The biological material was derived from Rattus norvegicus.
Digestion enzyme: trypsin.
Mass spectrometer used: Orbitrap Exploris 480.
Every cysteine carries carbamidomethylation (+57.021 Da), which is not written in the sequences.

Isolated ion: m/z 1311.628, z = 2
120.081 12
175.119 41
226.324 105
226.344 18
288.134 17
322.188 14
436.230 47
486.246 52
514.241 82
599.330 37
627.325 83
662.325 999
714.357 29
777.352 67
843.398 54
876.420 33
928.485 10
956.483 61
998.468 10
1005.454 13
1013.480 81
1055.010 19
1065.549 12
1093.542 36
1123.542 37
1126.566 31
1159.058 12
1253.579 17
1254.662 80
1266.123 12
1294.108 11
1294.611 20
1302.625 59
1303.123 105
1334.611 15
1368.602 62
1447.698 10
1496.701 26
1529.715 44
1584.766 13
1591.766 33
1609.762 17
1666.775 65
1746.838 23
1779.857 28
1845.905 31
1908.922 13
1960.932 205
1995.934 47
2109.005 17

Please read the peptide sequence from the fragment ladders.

With m/z 1311.628 and charge 2+, the precursor has a neutral mass of 2621.241 Da.

Beginning at water plus a proton (19.018), read the y ions from the C-terminus:
y1 175.119: +156.101 = R
y2 322.188: +147.069 = F
y3 436.230: +114.042 = N
y5 662.325: +226.095 = tentatively E + P, order unknown
y6 777.352: +115.027 = D
y7 876.420: +99.068 = V
y8 1013.480: +137.060 = H
y9 1126.566: +113.086 = L/I
y10 1254.662: +128.096 = K
y12 1529.715: +275.053 = tentatively C(+57.02) + D, order unknown
y13 1666.775: +137.060 = H
y14 1779.857: +113.082 = L/I
y16 1995.934: +216.077 = tentatively D + T, or E + S, order unknown
y17 2109.005: +113.071 = L/I
From the final y ion to the full peptide (MH+): 513.24 = a gap, left open

We read the b series from the N-terminus, starting from a proton (1.007):
b? 514.241: +513.234 = a gap, left open
b? 627.325: +113.084 = L/I
b? 714.357: +87.032 = S
b? 843.398: +129.041 = E
b? 956.483: +113.085 = L/I
b? 1093.542: +137.059 = H
b? 1253.579: +160.037 = C(+57.02)
b? 1368.602: +115.023 = D
b? 1496.701: +128.099 = K
b? 1746.838: +250.137 = tentatively H + L/I, order unknown
b? 1845.905: +99.067 = V
b? 1960.932: +115.027 = D

The steps fix [513.234]LSELHCDKLHVD[226.095]NFR, where a mass stands for residues that they leave open. Leu and Ile weigh the same, so both are written L.

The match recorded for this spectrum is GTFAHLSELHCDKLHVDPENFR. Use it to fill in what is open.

513.234: GTFAH, 513.234 by calculation
226.095: PE, 226.095 by calculation
Its calculated mass is 2621.245 Da, and the precursor gives 2621.241.

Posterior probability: 99%
Peak annotations:
| m/z | ion |
|---|---|
| 175.119 | y1 |
| 322.188 | y2 |
| 436.230 | y3 |
| 662.325 | y5 |
| 777.352 | y6 |
| 876.420 | y7 |
| 1013.480 | y8 |
| 1126.566 | y9 |
| 1254.662 | y10 |
| 1529.715 | y12 |
| 1666.775 | y13 |
| 1779.857 | y14 |
| 1995.934 | y16 |
| 998.468 | y16²⁺ |
| 2109.005 | y17 |
| 1055.010 | y17²⁺ |
| 1123.542 | y18²⁺ |
| 1159.058 | y19²⁺ |
| 514.241 | b5 |
| 627.325 | b6 |
| 714.357 | b7 |
| 843.398 | b8 |
| 956.483 | b9 |
| 1093.542 | b10 |
| 1253.579 | b11 |
| 1368.602 | b12 |
| 1496.701 | b13 |
| 1746.838 | b15 |
| 1845.905 | b16 |
| 1960.932 | b17 |
| 288.134 | b3-H2O |
| 1591.766 | b14-H2O |
| 486.246 | a5 |
| 599.330 | a6 |
| 928.485 | a9 |
| 1065.549 | a10 |
| 1302.625 | parent-H2O²⁺ |
| 1303.123 | parent-NH3²⁺ |
| 120.081 | imm(F) |